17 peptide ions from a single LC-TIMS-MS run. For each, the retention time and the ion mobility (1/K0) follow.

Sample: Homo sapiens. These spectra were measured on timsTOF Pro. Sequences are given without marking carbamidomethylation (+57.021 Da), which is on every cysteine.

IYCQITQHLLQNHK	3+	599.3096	42.3	0.857
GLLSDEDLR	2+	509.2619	46.8	0.859
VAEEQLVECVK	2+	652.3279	43.7	0.952
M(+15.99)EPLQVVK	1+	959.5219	70.4	1.193
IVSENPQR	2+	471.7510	15.3	0.803
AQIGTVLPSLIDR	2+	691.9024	72.7	1.000
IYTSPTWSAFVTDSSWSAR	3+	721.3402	83.6	0.977
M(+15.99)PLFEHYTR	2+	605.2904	33.2	0.919
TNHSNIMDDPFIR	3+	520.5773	52.5	0.813
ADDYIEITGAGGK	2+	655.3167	46.1	0.945
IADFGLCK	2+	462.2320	44.3	0.796
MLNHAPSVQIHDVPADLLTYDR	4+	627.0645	67.2	0.905
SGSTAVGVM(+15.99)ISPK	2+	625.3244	36.0	0.946
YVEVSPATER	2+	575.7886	29.8	0.878
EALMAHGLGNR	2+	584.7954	29.6	0.901
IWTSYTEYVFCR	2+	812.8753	73.9	1.071
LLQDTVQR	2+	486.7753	28.6	0.833